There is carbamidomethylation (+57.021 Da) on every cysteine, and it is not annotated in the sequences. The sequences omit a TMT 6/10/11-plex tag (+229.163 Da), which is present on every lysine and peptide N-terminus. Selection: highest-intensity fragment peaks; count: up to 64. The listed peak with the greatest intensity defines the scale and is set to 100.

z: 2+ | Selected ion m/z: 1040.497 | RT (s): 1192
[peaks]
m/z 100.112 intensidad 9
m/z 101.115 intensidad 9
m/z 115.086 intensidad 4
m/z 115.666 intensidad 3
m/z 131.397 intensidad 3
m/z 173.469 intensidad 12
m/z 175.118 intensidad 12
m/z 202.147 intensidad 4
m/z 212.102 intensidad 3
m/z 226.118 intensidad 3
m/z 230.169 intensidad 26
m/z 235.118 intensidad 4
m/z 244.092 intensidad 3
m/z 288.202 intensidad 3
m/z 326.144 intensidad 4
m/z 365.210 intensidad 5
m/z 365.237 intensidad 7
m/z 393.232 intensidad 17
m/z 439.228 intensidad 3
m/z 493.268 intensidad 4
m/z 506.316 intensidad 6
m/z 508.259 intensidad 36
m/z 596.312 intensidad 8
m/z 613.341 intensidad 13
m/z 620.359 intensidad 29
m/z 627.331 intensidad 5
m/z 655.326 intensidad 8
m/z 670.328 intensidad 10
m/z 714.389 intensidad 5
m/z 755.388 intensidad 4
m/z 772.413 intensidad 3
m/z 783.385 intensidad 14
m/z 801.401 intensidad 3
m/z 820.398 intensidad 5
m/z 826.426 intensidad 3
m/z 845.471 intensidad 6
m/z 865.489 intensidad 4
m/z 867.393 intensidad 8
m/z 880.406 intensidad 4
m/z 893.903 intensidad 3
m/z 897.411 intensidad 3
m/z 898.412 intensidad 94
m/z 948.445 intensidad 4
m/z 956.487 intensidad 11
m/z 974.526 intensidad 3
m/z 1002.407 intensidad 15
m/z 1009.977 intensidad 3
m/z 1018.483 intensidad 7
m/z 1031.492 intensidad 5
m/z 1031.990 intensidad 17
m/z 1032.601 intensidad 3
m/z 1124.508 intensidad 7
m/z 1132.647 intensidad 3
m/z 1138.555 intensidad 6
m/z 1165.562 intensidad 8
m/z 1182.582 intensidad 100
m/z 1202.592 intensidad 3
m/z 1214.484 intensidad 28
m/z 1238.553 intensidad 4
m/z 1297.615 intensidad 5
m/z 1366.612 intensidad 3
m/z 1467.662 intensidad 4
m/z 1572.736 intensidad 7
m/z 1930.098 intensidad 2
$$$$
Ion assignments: y1 at 175.12, y2 at 288.20, y5 at 613.34, y6 at 714.39, y8 at 956.49, y10 at 1182.58, y11 at 1297.62, y13 at 1572.74, b1 at 393.23, b2 at 508.26, b3 at 655.33, b4 at 783.39, b5 at 898.41, b7 at 1124.51, b8 at 1238.55, b9 at 1366.61, b10 at 1467.66, y5-NH3 at 596.31, y10-NH3 at 1165.56, b5-H2O at 880.41, a1 at 365.24, a3 at 627.33, a4 at 755.39, parent-H2O^2 at 1031.49, parent-NH3^2 at 1031.99, int. PN at 212.10, int. QD at 244.09, int. PNN at 326.14, int. PNNL at 439.23, intact tag at 230.17
What it could be:
1) YDFQDPENQTPNNLR | 99%
Mods: only the fixed ones | Monoisotopic mass: 2078.9860 Da | Bond coverage: 11 of 14 | Precursor neutral mass: 2078.979 Da | Order not fixed by the main ion series: P6-E7, P11-N13

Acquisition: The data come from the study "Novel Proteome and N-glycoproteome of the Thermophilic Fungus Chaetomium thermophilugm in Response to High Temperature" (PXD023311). The sample under study is from Thermochaetoides thermophila. The sample: strain: CGMCC 3.17990; material: mycelium; medium: CCM medium; time: 3 days growth; temperature: 30, 50 and 55 °C mixed in one TMT set; fraction: 6. Protease used: trypsin. Setup: Q Exactive Plus, HCD.